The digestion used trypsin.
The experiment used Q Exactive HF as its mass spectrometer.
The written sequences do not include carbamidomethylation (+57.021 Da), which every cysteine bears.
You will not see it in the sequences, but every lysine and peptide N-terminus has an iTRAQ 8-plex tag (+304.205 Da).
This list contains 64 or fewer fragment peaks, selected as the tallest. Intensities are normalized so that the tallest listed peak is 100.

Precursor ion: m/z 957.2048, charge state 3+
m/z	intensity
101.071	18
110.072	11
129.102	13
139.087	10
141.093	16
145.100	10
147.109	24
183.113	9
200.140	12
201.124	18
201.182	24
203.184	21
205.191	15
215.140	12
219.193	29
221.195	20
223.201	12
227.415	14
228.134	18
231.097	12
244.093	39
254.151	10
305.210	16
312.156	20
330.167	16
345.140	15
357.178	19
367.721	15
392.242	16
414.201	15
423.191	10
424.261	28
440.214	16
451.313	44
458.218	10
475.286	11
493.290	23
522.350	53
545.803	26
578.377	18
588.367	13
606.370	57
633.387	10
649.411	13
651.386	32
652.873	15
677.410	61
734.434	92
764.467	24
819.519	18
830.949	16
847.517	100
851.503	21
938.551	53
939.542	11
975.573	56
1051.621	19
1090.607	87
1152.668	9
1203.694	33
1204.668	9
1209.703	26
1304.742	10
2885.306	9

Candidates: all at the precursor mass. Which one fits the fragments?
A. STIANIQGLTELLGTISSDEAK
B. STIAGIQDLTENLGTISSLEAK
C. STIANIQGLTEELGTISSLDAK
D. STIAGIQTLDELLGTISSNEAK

Choice B (STIAGIQDLTENLGTISSLEAK).

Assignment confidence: confident, 99%
Peaks accounted for:
101.07 → immonium Q
183.11 → int IS-H2O
200.14 → int NL-CO
201.12 → int IS
215.14 → int TI
228.13 → int NL
231.10 → int TE
244.09 → int QD
305.21 → whole tag
312.16 → int DLT-H2O
330.17 → int DLT
345.14 → int TEN
357.18 → int IQD
392.24 → b1
451.31 → y1
475.29 → b2-H2O
493.29 → b2
522.35 → y2
578.38 → a3
588.37 → b3-H2O
606.37 → b3
633.39 → y3-H2O
649.41 → a4
651.39 → y3
677.41 → b4
734.43 → b5
764.47 → y4
819.52 → a6
847.52 → b6
851.50 → y5
938.55 → y6
975.57 → b7
1051.62 → y7
1090.61 → b8
1152.67 → y8
1203.69 → b9
1209.70 → y9
1304.74 → b10